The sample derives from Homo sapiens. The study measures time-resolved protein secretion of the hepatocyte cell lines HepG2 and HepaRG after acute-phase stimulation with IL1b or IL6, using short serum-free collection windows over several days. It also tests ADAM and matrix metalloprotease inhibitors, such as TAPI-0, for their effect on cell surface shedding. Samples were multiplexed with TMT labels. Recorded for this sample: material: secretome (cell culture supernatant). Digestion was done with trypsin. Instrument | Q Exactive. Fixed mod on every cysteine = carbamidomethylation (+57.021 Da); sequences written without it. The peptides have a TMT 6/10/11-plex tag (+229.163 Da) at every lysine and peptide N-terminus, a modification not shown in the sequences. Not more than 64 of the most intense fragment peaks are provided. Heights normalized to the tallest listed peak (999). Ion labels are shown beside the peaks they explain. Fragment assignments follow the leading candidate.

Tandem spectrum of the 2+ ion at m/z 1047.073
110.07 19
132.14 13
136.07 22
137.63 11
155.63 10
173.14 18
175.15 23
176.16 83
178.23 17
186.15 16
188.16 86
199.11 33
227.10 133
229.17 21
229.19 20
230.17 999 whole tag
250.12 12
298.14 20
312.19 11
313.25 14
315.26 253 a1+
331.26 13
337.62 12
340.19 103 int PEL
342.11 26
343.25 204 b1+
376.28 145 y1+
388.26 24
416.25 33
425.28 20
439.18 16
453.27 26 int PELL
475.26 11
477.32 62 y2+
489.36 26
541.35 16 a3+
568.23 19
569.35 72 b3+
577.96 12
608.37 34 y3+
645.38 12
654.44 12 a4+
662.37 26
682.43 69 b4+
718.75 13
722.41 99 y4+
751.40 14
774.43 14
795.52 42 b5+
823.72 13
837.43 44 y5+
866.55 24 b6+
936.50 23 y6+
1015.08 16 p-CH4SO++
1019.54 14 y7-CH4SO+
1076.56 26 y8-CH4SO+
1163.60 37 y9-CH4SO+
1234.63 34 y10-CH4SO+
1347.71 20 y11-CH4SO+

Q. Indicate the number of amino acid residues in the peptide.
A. 15 residues.

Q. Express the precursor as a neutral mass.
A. The neutral mass is 2092.131 Da, from (m/z − 1.00728) × 2.

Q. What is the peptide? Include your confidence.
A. IPELLASGM[Oxidation]VDNMTK (99%)

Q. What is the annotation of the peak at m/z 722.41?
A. m/z 722.41 is due to y4+, that is, the last 4 residues (NMTK), charge 1+.